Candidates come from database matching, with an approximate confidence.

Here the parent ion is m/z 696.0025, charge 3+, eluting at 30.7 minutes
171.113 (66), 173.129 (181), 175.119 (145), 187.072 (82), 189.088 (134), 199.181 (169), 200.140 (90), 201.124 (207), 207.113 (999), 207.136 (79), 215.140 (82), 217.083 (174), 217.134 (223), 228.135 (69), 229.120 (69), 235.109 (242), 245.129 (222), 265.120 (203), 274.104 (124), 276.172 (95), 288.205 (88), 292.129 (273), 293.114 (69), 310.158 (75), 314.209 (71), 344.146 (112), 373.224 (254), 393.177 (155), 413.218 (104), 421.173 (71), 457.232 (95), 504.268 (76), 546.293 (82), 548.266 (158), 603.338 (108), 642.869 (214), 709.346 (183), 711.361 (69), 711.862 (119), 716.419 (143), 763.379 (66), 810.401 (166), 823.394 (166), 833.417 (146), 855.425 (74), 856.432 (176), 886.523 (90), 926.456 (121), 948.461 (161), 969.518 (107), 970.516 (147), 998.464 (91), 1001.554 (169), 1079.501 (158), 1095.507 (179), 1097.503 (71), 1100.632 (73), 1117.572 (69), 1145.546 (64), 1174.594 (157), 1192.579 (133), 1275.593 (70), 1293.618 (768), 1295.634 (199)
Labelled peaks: y1 +R 175.119 | y2 +L 288.205 | y4 +EE 546.293 | y5 +Y 709.346 | y6 +T 810.401 | y8 +GM 998.464 | y9 +P 1095.507 | y9^2+ 548.266 | y11 +PT 1293.618 | y12^2+ +K 711.361 | y14^2+ +PF 833.417 | y16^2+ +GE 926.456 | b2 +SF 235.109 | b3 +G 292.129 | b4 +E 421.173 | b11 1145.546 | y11-H2O 1275.593 | a2 207.113 | a4 393.177 | a11 1117.572 | PFK internal 373.224
Best candidate: SFGEPFKPTPGMTYEELR (prob. 99%)
Modifications: none; Chemical formula: C95H140N22O29S; Monoisotopic mass: 2084.9877 Da; Error: -1.0 ppm; Intensity explained: 45%; Cleavages seen: 13 of 17; Order taken from the database: S1-F2, P5-F6, P8-T9

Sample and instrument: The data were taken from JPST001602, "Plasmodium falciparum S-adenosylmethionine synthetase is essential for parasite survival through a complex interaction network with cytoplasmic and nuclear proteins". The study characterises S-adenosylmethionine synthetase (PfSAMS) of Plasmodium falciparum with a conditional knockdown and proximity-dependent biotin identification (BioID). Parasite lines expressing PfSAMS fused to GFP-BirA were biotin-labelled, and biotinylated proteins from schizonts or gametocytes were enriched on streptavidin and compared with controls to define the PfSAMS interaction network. Recorded for this sample: organism: Plasmodium falciparum; strain: NF54; extract: streptavidin pull-down of biotinylated proteins; method: nanoLC-MS/MS Orbitrap Exploris 480 DDA positive mode. The peptides result from digestion with trypsin. These are HCD spectra.